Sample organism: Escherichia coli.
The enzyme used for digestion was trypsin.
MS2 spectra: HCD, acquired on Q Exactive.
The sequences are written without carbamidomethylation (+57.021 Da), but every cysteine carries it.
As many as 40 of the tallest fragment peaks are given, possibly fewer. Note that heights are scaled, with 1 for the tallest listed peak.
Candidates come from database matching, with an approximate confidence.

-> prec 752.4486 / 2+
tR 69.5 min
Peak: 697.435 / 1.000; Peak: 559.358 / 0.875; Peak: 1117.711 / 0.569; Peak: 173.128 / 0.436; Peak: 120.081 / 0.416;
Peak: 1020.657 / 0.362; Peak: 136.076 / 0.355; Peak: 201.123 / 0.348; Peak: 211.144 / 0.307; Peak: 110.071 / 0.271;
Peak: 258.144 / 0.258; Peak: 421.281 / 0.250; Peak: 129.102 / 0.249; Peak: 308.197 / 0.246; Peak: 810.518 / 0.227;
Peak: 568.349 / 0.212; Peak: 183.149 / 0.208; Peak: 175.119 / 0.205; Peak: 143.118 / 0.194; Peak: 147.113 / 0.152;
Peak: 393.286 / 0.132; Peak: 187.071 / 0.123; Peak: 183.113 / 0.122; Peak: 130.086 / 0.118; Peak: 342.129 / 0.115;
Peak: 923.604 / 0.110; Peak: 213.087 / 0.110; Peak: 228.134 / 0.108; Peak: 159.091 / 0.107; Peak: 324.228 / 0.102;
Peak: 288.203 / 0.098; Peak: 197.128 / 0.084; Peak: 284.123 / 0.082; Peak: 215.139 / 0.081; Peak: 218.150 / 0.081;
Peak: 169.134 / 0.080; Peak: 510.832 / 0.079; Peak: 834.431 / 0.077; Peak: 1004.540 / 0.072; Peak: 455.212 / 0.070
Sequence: SLGEPPIIPVAAAIR (firm, 99%)
Modified residues: none
Chemical formula: C69H118N18O19
Calculated mass: 1502.8821 Da
Error: +0.4 ppm
Matched intensity: 68%
Cleavages seen: 9 of 14
Precursor neutral mass: 1502.883 Da
What each peak is: 169.134 (int(PV-CO)); 173.128 (a2); 175.119 (y1); 183.113 (b2-H2O); 183.149 (int(PI-CO)); 187.071 (int(GE)); 197.128 (int(PV)); 201.123 (b2); 211.144 (int(PI)); 258.144 (b3); 284.123 (int(GEP)); 288.203 (y2); 308.197 (int(PPI)); 324.228 (int(PII)); 421.281 (int(PPII)); 510.832 (y10^2); 559.358 (y11^2); 697.435 (y7); 810.518 (y8); 923.604 (y9); 1020.657 (y10); 1117.711 (y11)